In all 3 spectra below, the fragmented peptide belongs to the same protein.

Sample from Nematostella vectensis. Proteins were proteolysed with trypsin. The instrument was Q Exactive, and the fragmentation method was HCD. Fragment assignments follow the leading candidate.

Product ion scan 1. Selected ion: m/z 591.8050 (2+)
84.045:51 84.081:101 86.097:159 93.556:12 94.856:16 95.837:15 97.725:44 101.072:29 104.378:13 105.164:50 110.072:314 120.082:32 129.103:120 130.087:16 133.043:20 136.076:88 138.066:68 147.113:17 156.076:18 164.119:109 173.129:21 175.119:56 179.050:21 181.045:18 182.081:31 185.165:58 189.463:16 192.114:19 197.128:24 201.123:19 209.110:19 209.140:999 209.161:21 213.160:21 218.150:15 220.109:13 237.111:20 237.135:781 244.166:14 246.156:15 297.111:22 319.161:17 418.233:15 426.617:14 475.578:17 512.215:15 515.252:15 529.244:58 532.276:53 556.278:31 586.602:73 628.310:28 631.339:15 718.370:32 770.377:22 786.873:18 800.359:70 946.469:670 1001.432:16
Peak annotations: y1 = 147.113, y3 = 319.161, y4 = 418.233, y5 = 532.276, y6 = 631.339, y7 = 718.370, y9 = 946.469, b2 = 237.135, y1-H2O = 129.103, y1-NH3 = 130.087, y5-NH3 = 515.252, a2 = 209.140, internal VP = 197.128, internal PMSVN = 529.244, internal PMSVNV = 628.310, imm K-NH3 = 84.081, imm H = 110.072
What it could be:
1. HVPMSVNVGDK	high

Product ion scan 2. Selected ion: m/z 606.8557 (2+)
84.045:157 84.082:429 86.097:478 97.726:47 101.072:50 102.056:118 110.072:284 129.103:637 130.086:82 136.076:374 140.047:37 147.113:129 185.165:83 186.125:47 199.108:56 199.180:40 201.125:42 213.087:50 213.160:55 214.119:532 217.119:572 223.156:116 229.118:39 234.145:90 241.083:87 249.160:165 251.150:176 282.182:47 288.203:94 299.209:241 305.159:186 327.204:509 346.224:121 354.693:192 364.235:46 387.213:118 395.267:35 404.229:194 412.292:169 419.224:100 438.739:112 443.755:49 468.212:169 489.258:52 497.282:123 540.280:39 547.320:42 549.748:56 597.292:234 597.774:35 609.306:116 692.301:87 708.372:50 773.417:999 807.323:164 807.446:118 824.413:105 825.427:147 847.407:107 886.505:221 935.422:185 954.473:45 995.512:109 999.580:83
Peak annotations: y1 = 147.113, y2 = 234.145, y4 = 419.224, y5 = 547.320, y7 = 773.417, y7++ = 387.213, y8 = 886.505, y8++ = 443.755, y9 = 999.580, b3 = 214.119, b4 = 327.204, y1-H2O = 129.103, y1-NH3 = 130.086, y2-NH3 = 217.119, a3 = 186.125, a4 = 299.209, internal PEKGQ = 540.280, imm E-H2O = 84.045, imm K-NH3 = 84.082, imm L/I = 86.097, imm Q = 101.072, imm E = 102.056
What it could be:
1. GGVLLPEKGQSK	high

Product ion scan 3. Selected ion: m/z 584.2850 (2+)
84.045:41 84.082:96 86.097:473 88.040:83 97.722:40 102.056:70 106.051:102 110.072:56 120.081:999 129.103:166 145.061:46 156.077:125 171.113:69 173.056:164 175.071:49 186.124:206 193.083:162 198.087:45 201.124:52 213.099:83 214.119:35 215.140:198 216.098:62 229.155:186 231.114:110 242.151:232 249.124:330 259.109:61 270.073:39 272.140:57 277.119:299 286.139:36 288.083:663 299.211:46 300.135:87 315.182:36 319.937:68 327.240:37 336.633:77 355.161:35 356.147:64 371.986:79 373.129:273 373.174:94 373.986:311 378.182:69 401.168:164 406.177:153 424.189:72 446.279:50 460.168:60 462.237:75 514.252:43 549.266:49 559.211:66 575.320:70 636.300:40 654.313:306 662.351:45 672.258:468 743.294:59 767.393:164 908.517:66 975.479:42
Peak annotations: y1 = 106.051, y2 = 193.083, y6 = 654.313, y7 = 767.393, b2 = 173.056, b3 = 288.083, b4 = 401.168, b5 = 514.252, b9 = 975.479, y2-H2O = 175.071, y6-H2O = 636.300, b3-H2O = 270.073, a1 = 88.040, a2 = 145.061, a4 = 373.174, internal LG = 171.113, internal GK = 186.124, internal FE-CO = 249.124, internal FE-H2O = 259.109, internal FE = 277.119, internal GDL = 286.139, internal LGK = 299.211, internal LGKF = 446.279, internal GKFE = 462.237, imm E-H2O = 84.045, imm K-NH3 = 84.082, imm L/I = 86.097, imm E = 102.056, imm F = 120.081
What it could be:
1. DGDLLGKFESS	high

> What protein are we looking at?
10 kDa heat shock protein, mitochondrial (NEMVEDRAFT_v1g178050, A7RHS8).

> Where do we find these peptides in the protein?
GGVLLPEKGQSK (28-39), HVPMSVNVGDK (59-69), DGDLLGKFESS (92-102).

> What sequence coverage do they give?
The coverage comes to 34 of 102 residues, or 33%.